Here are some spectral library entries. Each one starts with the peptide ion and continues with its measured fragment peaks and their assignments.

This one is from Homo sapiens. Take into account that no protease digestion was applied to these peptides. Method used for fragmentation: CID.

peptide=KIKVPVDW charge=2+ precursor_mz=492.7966
151.085 37
151.093 30
178.248 100
188.071 35
205.097 9 y1
219.133 5
268.959 8
269.112 9
315.164 6
320.123 24 y2
325.655 8
339.214 7
357.224 9
362.195 6
371.226 9
381.083 22
382.237 20 b7-NH3++
385.236 20
390.752 30 b7++
392.245 21
392.280 43
404.738 9
412.319 6
415.216 6
418.740 21
419.232 12
427.247 10
427.744 43
430.332 12
439.254 32
448.342 21
448.769 7
451.336 8 b4-H2O
461.596 9
468.893 8
469.347 11 b4
474.551 7
474.596 8
474.785 10
475.231 10
475.284 20
475.388 11
475.777 12
516.243 44 y4
529.342 9
553.342 20
581.671 9
589.672 8
622.797 37
640.167 6
647.456 7 b6-H2O
647.847 8
648.303 7
648.754 9
652.411 42
665.471 11 b6
669.316 9
716.327 11
724.373 21
743.407 21 y6
766.454 22
780.494 39 b7
838.946 6
856.489 12 y7
Conf.: confident

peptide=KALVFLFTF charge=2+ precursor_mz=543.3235
151.022 4
151.029 5
151.044 4
151.050 6
151.058 6
151.065 4
151.072 9
151.079 16
151.087 100
151.097 37
151.104 6
151.110 5
151.118 6
151.125 6
151.132 7
151.147 7
151.155 4
163.966 4
166.086 8 y1
178.245 50
188.070 5
190.068 4
199.254 5
202.966 4
205.096 6
229.398 4
267.133 16 y2
319.540 5
412.291 24 b4
414.201 14 y3
446.191 6
469.194 10
486.269 10
525.540 5
525.758 8
526.107 22
527.286 10 y4
527.479 5
559.359 20 b5
561.776 6
568.678 5
600.314 20
644.096 5
672.445 23 b6
674.353 19 y5
697.363 6
819.513 22 b7
881.479 8
920.557 27 b8
Conf.: confident